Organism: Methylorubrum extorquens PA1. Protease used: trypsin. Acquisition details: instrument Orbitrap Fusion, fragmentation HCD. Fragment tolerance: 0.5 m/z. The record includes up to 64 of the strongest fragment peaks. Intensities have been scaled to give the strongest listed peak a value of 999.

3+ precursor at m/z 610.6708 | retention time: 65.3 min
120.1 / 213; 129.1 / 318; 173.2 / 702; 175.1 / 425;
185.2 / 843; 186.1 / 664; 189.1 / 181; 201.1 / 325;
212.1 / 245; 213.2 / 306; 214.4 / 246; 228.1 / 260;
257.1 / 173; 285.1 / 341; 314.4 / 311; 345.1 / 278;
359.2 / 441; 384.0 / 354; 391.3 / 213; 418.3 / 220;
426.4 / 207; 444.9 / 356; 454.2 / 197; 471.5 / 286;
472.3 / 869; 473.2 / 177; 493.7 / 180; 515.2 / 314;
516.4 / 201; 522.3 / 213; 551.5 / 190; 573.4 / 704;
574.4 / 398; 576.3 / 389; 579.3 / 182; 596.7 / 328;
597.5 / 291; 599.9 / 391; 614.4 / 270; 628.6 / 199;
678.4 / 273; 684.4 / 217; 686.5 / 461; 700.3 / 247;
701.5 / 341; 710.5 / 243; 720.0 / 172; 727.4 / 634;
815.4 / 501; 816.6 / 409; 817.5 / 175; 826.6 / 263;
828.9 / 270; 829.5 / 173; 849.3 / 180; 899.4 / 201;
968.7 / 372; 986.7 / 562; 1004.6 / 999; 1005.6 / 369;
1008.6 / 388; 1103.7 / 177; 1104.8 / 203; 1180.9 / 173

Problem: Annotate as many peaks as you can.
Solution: 175.1 = y1 | 359.2 = y3 | 472.3 = y4 | 573.4 = y5 | 701.5 = y6 | 1004.6 = y9 | 1103.7 = y10 | 213.2 = b2 | 614.4 = b6 | 727.4 = b7 | 826.6 = b8 | 828.9 = b16^2 | 228.1 = y2-H2O | 454.2 = y4-H2O | 684.4 = y6-NH3 | 185.2 = a2 | 473.2 = y4 13C | 1005.6 = y9 13C

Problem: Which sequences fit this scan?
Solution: {"LVTEGNIVSTDQTILAR": "near certain, 99%"}